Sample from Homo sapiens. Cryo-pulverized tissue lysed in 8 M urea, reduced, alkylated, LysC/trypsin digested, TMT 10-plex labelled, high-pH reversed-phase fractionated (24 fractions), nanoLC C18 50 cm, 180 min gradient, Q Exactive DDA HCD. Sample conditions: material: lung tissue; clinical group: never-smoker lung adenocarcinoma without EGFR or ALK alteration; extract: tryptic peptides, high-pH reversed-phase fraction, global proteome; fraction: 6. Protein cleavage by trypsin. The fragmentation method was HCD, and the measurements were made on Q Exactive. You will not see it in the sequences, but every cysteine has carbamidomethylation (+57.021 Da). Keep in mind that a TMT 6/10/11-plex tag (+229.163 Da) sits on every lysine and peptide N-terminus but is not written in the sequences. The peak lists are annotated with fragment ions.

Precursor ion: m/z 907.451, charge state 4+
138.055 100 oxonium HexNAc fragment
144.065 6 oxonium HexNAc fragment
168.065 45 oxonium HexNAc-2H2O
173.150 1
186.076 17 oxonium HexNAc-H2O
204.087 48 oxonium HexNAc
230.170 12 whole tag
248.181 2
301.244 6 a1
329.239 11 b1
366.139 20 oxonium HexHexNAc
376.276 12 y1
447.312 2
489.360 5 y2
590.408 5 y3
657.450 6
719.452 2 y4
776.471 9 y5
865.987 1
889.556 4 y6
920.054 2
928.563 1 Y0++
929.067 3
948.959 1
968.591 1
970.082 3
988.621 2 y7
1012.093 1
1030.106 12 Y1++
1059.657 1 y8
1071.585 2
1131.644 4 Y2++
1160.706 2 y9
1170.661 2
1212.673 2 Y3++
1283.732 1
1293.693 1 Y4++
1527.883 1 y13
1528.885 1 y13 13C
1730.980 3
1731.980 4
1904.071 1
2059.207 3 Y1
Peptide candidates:
1. VPGNVTAVLGETLK carrying about 1769 Da of N-glycan of unsettled composition, taking the precursor as the M+2 isotope peak: 90%